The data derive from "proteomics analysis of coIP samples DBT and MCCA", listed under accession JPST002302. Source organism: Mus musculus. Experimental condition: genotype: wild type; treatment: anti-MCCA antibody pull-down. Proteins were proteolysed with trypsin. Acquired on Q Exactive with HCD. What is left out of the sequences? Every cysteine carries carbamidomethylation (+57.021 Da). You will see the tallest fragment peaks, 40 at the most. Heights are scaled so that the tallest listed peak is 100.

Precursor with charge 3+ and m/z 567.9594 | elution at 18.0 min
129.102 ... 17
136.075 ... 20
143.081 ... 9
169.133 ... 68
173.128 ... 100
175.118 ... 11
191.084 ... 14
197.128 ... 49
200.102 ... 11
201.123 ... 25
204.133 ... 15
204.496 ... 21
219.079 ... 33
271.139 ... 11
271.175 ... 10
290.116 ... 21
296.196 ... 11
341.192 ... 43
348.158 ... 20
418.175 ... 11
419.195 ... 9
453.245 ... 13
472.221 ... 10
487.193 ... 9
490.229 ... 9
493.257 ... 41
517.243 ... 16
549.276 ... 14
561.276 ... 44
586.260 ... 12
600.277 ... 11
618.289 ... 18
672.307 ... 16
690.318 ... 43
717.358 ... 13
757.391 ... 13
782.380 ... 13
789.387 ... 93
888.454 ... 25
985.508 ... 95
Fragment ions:
129.102 → y1-18
136.075 → Y immonium
143.081 → int(AA)
169.133 → int(VP-28)
173.128 → a2
191.084 → int(M(ox)A-28)
197.128 → int(VP)
200.102 → int(AAG)
201.123 → b2
204.133 → y2
219.079 → int(M(ox)A)
271.139 → int(AAAG)
290.116 → int(M(ox)AA)
296.196 → int(VPV)
341.192 → y3
348.158 → b3
419.195 → b4
472.221 → b5-18
487.193 → int(EGYH)
490.229 → b5
493.257 → y9^2
600.277 → b7-18
618.289 → b7
672.307 → y6-18
690.318 → y6
717.358 → b8
789.387 → y7
888.454 → y8
985.508 → y9
Possible identities:
1. SIM(ox)AAAGVPVVEGYHGK (confident)
PTMs: oxidation on M3
Calculated mass: 1700.8556 Da
Precursor error: +0.5 ppm
Intensity explained: 83%
From protein: Methylcrotonoyl-CoA carboxylase subunit alpha, mitochondrial (Mccc1, Q99MR8)
Taxon: Mus musculus
Order taken from the database: S1-I2, A6-G7, E12-Y14, G16-K17